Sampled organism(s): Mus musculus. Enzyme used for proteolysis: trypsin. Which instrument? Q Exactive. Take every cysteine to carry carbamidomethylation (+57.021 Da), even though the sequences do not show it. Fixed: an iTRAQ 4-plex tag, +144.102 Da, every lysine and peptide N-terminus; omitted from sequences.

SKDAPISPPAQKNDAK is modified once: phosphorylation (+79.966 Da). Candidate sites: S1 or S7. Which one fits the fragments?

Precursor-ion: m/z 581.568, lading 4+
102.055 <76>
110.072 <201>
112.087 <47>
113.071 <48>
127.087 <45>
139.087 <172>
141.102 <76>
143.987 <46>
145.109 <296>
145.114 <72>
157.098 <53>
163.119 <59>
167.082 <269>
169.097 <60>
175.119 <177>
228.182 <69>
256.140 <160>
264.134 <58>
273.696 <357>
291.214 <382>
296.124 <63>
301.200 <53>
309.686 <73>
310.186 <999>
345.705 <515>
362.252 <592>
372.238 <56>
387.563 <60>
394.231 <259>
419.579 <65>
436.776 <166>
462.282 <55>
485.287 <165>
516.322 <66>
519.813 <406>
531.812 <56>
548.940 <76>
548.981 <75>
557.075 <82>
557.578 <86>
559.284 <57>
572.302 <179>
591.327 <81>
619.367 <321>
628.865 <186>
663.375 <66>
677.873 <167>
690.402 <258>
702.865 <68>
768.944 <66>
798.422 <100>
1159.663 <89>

Site assignment: S7 (SKDAPIS[Phospho]PPAQKNDAK). The ion evidence from b3(2+) at 310.186, b4(2+) at 345.705 and b3 at 619.367 matches a modified S7 and not a modification on S1.

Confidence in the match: very strong
What each peak is: {"b3(2+)": 310.186, "y2": 362.252, "b4(2+)": 345.705, "y1": 291.214, "b3": 619.367, "intact tag": 145.109, "b5(2+)": 394.231, "b4": 690.402, "y9(2+)": 628.865, "b7-H3PO4(2+)": 485.287, "internal PAQKND": 798.422, "y8": 1159.663, "parent-H3PO4(4+)": 557.075, "y4": 591.327, "internal AP-CO": 141.102, "y10-H3PO4(2+)": 663.375, "y9(3+)": 419.579, "internal AP": 169.097, "y7(2+)": 531.812}